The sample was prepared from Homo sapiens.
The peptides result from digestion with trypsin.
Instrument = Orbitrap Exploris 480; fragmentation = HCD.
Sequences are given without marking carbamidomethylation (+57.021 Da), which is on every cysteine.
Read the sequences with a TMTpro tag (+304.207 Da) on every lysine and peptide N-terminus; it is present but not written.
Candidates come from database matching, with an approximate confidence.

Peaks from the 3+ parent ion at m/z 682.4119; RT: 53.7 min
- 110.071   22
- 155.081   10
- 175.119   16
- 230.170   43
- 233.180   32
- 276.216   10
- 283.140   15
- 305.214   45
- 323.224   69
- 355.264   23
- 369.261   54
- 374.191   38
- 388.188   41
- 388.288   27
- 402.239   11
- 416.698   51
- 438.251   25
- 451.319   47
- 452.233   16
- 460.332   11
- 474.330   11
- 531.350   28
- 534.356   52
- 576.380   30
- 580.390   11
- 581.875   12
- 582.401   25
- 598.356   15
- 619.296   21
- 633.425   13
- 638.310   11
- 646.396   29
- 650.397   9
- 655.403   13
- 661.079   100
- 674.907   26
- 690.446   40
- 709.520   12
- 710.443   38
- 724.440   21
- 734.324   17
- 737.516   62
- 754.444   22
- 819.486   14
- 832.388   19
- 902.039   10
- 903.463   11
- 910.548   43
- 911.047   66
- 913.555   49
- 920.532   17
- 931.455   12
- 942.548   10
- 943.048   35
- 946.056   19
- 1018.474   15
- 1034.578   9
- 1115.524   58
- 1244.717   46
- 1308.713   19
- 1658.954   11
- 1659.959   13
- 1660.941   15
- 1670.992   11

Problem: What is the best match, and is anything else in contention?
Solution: KPLNTEGVM(ox)K
Chance of being right: 0.99
Other contenders: n/a

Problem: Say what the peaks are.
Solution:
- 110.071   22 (?)
- 155.081   10 (?)
- 175.119   16 (?)
- 230.170   43 (?)
- 233.180   32 (?)
- 276.216   10 (?)
- 283.140   15 (?)
- 305.214   45 (whole tag)
- 323.224   69 (?)
- 355.264   23 (?)
- 369.261   54 (b1++)
- 374.191   38 (?)
- 388.188   41 (?)
- 388.288   27 (?)
- 402.239   11 (?)
- 416.698   51 (?)
- 438.251   25 (?)
- 451.319   47 (y1)
- 452.233   16 (?)
- 460.332   11 (?)
- 474.330   11 (b3++)
- 531.350   28 (b4++)
- 534.356   52 (y2-CH4SO)
- 576.380   30 (?)
- 580.390   11 (?)
- 581.875   12 (b5++)
- 582.401   25 (?)
- 598.356   15 (y2)
- 619.296   21 (?)
- 633.425   13 (y3-CH4SO)
- 638.310   11 (?)
- 646.396   29 (b6++)
- 650.397   9 (?)
- 655.403   13 (?)
- 661.079   100 (precursor-CH4SO+++)
- 674.907   26 (b7++)
- 690.446   40 (y4-CH4SO)
- 709.520   12 (a1)
- 710.443   38 (?)
- 724.440   21 (b8++)
- 734.324   17 (?)
- 737.516   62 (b1)
- 754.444   22 (y4)
- 819.486   14 (y5-CH4SO)
- 832.388   19 (?)
- 902.039   10 (?)
- 903.463   11 (?)
- 910.548   43 (?)
- 911.047   66 (?)
- 913.555   49 (?)
- 920.532   17 (y6-CH4SO)
- 931.455   12 (?)
- 942.548   10 (?)
- 943.048   35 (?)
- 946.056   19 (?)
- 1018.474   15 (?)
- 1034.578   9 (y7-CH4SO)
- 1115.524   58 (?)
- 1244.717   46 (y9-CH4SO)
- 1308.713   19 (y9)
- 1658.954   11 (?)
- 1659.959   13 (?)
- 1660.941   15 (?)
- 1670.992   11 (?)